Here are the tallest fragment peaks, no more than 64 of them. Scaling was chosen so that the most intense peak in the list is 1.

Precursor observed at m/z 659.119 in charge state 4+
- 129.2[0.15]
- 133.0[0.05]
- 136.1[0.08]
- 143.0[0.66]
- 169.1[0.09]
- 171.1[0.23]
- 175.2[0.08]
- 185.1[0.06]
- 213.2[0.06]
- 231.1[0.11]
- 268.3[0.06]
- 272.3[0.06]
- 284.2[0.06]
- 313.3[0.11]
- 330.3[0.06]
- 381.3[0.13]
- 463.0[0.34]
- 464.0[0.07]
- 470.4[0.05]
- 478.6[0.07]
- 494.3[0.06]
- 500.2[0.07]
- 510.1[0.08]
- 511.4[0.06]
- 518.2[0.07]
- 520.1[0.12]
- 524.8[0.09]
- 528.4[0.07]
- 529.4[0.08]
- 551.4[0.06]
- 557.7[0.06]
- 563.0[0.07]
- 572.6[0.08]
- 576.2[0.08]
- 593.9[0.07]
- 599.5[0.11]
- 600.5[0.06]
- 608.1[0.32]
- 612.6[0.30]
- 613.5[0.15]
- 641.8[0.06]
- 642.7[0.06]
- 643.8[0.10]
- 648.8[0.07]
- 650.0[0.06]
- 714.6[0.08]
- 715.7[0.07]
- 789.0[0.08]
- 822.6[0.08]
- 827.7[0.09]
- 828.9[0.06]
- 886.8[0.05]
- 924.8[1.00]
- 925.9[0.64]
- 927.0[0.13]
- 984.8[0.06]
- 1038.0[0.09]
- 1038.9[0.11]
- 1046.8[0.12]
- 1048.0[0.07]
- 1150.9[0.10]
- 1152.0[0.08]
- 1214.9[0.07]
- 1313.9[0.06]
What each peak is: y1 +R at 175.2; y5 at 612.6; y7 +SK at 827.7; y8 +P at 924.8; y8++ at 463.0; y9 +I at 1038.0; y10 +L at 1150.9; y10++ at 576.2; b2 +AV at 171.1; b3 +T at 272.3; b12 at 1313.9; a2 at 143.0; y7 isotope at 828.9; y8 isotope at 925.9; y10 isotope at 1152.0
What it could be: {"AVTEVLRDGDC[Carbamidomethyl]PAVLIPSKPLVQR": 0.99}
Elemental formula: C115H197N33O35S; Calculated mass: 2632.4371 Da; Intensity explained: 48%; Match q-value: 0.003; Order not fixed by the main ion series: A1-V2, E4-P12, A13-V14, S18-K19, P20-Q23

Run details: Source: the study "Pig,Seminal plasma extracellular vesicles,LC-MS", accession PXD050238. Taxon: Sus scrofa domesticus. Conditions of this sample: strain: Yorkshire; material: seminal plasma extracellular vesicles; extract: ultracentrifugation-isolated vesicles, urea lysis, FASP trypsin digest. Digestion protease: trypsin. These are HCD spectra acquired on Orbitrap Fusion. Fragments were measured at unit resolution, so match them within 0.5 m/z.